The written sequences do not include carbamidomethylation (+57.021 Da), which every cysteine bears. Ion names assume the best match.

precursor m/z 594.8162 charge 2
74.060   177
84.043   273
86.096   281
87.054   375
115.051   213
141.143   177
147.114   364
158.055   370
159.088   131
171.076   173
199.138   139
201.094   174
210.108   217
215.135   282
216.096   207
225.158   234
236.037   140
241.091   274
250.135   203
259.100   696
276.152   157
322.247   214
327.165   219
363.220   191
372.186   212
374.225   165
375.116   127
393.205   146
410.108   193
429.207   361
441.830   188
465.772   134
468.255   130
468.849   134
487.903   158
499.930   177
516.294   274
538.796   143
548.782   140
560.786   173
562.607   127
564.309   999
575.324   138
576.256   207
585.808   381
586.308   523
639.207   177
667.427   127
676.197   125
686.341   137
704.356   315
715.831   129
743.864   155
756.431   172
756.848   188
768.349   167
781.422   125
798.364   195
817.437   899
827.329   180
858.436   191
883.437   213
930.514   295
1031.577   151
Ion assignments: 74.060 T immonium, 84.043 E-H2O immonium, 86.096 L/I immonium, 87.054 N immonium, 147.114 y1+, 158.055 b1+, 159.088 W immonium, 241.091 b2-H2O+, 259.100 b2+, 276.152 y2+, 372.186 b3+, 465.772 y7++, 468.255 b4-NH3+, 516.294 y8++, 575.324 y4+, 585.808 precursor-H2O++, 586.308 precursor-NH3++, 686.341 y5-H2O+, 704.356 y5+, 817.437 y6+, 930.514 y7+, 1031.577 y8+
Best match: (carb)-NTLIEWLEK (confidence 0.90)
Modifications: carbamylation on the N-terminus
Mass error: -0.7 ppm
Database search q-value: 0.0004
Neutral mass: 1187.618 Da
Residues the ladder does not order: W6-L7

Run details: The sample derives from Haloferax mediterranei ATCC 33500. Recorded for this sample: strain: R-4 (ATCC 33500); material: membrane fraction (detergent micelles); genotype: wild type; treatment: anaerobic with 50 mM nitrate (denitrifying); time: 6 days anaerobic incubation; medium: 20% salt water with 0.5% yeast extract; extract: Triton X-100 solubilised membrane proteins; method: reversed-phase peptide LC, positive ESI QTOF, Auto MS/MS. Digestion of the proteins employed trypsin. Precursor fragmentation: CID.